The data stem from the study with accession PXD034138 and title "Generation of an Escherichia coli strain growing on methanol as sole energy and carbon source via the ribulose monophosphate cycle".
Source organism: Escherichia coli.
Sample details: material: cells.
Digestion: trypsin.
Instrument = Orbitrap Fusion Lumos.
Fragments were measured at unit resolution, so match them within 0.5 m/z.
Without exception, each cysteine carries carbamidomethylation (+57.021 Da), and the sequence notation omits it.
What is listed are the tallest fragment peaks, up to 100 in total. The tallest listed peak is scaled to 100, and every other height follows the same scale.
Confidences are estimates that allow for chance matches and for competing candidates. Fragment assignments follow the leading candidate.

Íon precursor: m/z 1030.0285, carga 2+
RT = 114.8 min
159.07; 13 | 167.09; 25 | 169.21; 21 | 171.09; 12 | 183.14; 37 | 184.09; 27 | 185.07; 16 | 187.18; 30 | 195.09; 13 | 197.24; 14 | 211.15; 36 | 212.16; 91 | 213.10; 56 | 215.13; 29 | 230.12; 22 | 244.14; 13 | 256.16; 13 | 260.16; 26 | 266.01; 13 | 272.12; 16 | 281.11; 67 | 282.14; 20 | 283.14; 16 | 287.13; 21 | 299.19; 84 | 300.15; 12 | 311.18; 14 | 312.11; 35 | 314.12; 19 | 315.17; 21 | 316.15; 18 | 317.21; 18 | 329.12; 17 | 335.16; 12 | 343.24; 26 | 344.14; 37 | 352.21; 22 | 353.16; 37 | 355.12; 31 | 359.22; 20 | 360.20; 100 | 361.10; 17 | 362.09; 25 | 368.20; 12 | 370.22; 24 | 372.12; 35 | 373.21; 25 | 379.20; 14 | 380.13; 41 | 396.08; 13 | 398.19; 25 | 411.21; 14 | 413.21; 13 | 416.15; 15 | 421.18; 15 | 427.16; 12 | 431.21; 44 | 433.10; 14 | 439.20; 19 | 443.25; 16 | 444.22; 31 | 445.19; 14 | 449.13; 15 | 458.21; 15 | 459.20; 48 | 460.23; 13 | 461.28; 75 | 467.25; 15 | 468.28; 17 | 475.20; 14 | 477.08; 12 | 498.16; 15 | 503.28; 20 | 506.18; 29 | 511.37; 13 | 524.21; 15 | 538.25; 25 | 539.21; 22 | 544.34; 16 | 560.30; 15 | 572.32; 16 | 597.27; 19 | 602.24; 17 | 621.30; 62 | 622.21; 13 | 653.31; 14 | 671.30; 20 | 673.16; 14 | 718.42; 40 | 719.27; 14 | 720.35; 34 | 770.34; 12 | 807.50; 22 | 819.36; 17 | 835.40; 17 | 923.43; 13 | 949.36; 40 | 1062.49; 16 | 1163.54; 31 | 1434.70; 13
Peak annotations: 260.16 y2; 299.19 y3-H2O; 317.21 y3; 411.21 a5; 421.18 b5-H2O; 439.20 b5; 443.25 y5-H2O; 444.22 y5-NH3; 461.28 y5; 498.16 a6; 597.27 a7; 621.30 y6; 622.21 y6 iso1; 720.35 y7; 835.40 y8; 949.36 y9; 1062.49 y10; 1163.54 y11; 1434.70 y14
Candidate: GGLPNSVSAITINDVCGSGLK
Posterior probability: 90%
Modified residues: only the fixed ones
Elemental formula: C86H147N25O31S
Mass error: +0.4 ppm
Backbone bonds with an ion: 11 of 20
Source protein: Probable acetyl-CoA acetyltransferase (yqeF, Q46939)
Location: 73-93
Taxon: Escherichia coli
Residues whose order the peaks leave open: G1-N5, S6-V7, S8-I10, G17-S18, L20-K21